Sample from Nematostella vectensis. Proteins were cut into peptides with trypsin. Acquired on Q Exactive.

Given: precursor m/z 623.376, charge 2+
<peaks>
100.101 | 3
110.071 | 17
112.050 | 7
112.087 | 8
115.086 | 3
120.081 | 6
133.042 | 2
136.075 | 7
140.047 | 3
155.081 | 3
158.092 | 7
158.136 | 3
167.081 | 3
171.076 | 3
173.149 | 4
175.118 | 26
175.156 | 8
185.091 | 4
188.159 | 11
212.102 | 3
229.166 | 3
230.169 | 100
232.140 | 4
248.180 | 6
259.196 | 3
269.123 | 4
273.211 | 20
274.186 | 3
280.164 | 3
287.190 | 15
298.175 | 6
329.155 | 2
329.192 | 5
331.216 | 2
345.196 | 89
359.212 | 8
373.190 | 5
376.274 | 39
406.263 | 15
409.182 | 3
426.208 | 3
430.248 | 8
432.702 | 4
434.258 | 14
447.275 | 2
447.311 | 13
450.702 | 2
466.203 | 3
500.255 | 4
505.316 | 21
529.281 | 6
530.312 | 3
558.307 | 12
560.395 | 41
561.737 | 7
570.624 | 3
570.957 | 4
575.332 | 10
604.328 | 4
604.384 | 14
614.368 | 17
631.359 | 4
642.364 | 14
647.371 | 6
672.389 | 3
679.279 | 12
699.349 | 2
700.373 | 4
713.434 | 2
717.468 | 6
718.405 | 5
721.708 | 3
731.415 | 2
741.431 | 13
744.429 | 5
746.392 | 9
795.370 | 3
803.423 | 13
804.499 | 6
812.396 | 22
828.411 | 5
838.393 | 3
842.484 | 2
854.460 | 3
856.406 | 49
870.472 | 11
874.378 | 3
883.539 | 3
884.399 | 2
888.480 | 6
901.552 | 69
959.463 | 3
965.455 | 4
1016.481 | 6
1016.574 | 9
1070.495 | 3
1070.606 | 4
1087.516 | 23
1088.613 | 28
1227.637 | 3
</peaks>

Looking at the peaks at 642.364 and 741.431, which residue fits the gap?
Spacing 99.067 -> valine (V), residue mass 99.068.

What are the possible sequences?
1. (tmt)-DPSLVEK(tmt) 99%

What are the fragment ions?
  230.169 tag ion
  280.164 int. PSL-H2O
  298.175 int. PSL
  345.196 b1
  376.274 y1
  505.316 y2
  529.281 b3
  604.384 y3
  614.368 parent-H2O(2+)
  642.364 b4
  713.434 a5
  717.468 y4
  741.431 b5
  804.499 y5
  842.484 a6
  870.472 b6
  883.539 y6-H2O
  901.552 y6

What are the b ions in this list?
b1, b3, b4, b5 and b6.

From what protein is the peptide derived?
MACPF domain-containing protein (NEMVEDRAFT_v1g200058, A7RPB0), residues 280 to 286.

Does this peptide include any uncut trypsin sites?
Missed cleavages: none.

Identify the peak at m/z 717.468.
The annotation at m/z 717.468 is y4, which stands for the last 4 residues (LVEK), charge 1+.